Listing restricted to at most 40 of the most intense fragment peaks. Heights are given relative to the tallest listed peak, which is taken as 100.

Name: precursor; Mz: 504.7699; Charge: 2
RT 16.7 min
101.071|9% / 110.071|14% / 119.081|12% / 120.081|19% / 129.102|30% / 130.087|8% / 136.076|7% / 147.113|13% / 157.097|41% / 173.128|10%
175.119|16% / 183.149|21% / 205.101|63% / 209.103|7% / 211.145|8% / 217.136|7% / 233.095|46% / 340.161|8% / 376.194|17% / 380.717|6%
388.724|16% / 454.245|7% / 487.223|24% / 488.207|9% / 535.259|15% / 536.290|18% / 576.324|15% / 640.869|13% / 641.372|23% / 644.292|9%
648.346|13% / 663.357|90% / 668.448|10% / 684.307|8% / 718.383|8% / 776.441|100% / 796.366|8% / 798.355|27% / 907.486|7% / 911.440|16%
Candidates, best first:
#1 TMISSWRK: 99%
PTMs: none
Formula: C44H73N13O12S
Theoretical neutral mass: 1007.5222 Da
Error: +3.0 ppm
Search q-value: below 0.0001
Protein match: Sialate O-acetylesterase domain-containing protein (Amuc_0454, B2UNI0)
Protein positions: 312-319
Species: Akkermansia muciniphila
Identified fragments: y(1) 147.11 | y(4) 576.32 | y(5) 663.36 | y(6) 776.44 | y(6)^2 388.72 | y(7) 907.49 | y(7)^2 454.25 | b(2) 233.10 | y(1)-H2O 129.10 | y(1)-NH3 130.09 | a(2) 205.10

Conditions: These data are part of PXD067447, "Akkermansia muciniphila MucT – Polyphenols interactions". In terms of species, the sample is from Akkermansia muciniphila ATCC BAA-835. The sample: strain: MucT (ATCC BAA-835); material: cells; medium: basal medium; treatment: vehicle control; time: 21 h. Digested with trypsin. Instrument used: Orbitrap Exploris 480. Fragmentation used: HCD.